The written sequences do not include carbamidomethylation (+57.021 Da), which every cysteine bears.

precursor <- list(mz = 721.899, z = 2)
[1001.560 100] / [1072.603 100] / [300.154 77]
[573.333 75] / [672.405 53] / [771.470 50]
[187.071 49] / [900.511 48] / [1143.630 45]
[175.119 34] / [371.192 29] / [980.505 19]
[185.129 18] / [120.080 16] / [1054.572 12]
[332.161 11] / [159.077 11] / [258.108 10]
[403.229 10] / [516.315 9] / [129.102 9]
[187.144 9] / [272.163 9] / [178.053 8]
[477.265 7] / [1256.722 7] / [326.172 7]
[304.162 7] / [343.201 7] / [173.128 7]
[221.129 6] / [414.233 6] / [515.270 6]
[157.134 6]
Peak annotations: 175.119 = y1 +R, 304.162 = y2 +E, 403.229 = y3 +V, 516.315 = y4 +L, 573.333 = y5 +G, 672.405 = y6 +V, 771.470 = y7 +V, 900.511 = y8 +E, 1001.560 = y9 +T, 1072.603 = y10 +A, 1143.630 = y11 +A, 1256.722 = y12 +L, 187.071 = b2 +GE, 300.154 = b3 +L, 371.192 = b4 +A, 1054.572 = y10-H2O, 159.077 = a2, 272.163 = a3, 157.134 = internal LA-CO, 185.129 = internal LA
Best match: GELAATEVVGLVER
Certainty: 0.99
Formula: C62H107N17O22
Theoretical neutral mass: 1441.7777 Da
Explained intensity: 85%
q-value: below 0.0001
Neutral mass: 1441.783 Da

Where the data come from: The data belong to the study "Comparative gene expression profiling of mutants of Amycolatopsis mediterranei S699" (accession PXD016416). Sampled organism(s): Amycolatopsis mediterranei S699. Sample conditions: material: cells. Protease: trypsin. Instrument | Q Exactive.